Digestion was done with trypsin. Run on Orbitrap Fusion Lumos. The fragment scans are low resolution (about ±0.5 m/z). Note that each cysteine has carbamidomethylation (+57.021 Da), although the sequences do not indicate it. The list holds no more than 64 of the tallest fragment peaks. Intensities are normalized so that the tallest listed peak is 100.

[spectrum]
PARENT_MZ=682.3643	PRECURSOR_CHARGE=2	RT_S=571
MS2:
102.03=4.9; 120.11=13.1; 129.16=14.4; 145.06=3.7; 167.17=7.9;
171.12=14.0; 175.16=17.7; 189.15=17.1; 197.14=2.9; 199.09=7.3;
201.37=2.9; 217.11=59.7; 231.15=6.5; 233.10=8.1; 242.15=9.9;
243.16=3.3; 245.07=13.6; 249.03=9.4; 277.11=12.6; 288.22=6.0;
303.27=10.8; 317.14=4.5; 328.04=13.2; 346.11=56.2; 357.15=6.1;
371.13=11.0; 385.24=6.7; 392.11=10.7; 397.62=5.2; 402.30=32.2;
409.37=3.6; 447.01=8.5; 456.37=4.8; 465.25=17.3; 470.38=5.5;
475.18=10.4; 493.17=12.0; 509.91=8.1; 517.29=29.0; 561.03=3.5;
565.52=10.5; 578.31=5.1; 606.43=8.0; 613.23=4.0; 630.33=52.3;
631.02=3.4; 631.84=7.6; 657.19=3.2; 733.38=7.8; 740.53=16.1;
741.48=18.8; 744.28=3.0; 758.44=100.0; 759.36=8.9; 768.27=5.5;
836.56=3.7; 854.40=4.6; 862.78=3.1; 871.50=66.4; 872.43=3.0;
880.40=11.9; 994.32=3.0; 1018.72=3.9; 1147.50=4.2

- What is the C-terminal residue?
  Arginine [R].

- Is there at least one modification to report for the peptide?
  No reportable modification.

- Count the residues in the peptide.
  Residues: 11.

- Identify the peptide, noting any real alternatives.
  TDEFLQLDVKR
Est. probability: 0.99
Also possible: -

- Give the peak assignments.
  120.11 -> imm. F; 175.16 -> y1; 189.15 -> a2; 199.09 -> b2-H2O; 217.11 -> b2; 303.27 -> y2; 328.04 -> b3-H2O; 346.11 -> b3; 385.24 -> y3-NH3; 402.30 -> y3; 465.25 -> a4; 475.18 -> b4-H2O; 493.17 -> b4; 509.91 -> y8++; 517.29 -> y4; 565.52 -> y9-H2O++; 578.31 -> a5; 630.33 -> y5; 631.84 -> y10++; 741.48 -> y6-NH3; 758.44 -> y6; 759.36 -> y6 13C; 854.40 -> y7-NH3; 871.50 -> y7; 872.43 -> y7 13C; 1018.72 -> y8; 1147.50 -> y9

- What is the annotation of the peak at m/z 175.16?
  The signal at m/z 175.16 corresponds to y1, namely the last residue (R), charge 1+.

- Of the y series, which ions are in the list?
  y1, y2, y3, y4, y5, y6, y7, y8, y9 and y10.

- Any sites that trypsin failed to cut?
  Missed after K10; count 1.